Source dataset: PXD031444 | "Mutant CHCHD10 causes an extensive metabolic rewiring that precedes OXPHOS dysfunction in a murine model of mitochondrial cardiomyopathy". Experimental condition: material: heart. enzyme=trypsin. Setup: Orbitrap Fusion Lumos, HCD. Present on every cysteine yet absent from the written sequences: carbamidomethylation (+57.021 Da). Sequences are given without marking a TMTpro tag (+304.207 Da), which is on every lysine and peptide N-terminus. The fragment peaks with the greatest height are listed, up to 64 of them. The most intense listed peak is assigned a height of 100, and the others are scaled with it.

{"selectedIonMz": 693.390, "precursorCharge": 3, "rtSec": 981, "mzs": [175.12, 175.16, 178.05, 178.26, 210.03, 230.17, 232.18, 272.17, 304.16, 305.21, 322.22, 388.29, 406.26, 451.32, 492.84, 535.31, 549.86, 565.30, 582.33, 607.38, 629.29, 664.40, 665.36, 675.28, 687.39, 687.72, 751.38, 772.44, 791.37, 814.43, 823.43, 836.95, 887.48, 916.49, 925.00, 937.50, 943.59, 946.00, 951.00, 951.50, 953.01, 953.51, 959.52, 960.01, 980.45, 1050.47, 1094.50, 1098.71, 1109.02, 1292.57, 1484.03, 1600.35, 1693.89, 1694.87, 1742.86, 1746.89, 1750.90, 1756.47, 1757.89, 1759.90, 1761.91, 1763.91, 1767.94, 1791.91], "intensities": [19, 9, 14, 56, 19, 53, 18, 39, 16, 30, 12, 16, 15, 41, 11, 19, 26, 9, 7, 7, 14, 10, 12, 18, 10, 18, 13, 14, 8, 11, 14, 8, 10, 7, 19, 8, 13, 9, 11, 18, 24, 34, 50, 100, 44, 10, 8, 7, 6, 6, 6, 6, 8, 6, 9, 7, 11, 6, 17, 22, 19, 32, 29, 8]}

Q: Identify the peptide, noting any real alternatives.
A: TESENDNTKK
ID confidence: near certain

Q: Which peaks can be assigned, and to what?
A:
b6	980.45
y1	451.32
cleaved tag	305.21
y4++	549.86
b2	535.31
prec-NH3+++	687.72
b1	406.26
y8++	772.44
b4	751.38
b9++	814.43
y3++	492.84
y6++	664.40
prec-H2O+++	687.39
b7	1094.50
y9++	836.95
y4	1098.71
y5++	607.38

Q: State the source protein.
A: PDZ and LIM domain protein 5 (Pdlim5, Q8CI51), residues 296 to 305.

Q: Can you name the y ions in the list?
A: y1, y3, y4, y5, y6, y8 and y9.

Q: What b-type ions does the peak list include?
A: b1, b2, b4, b6, b7 and b9.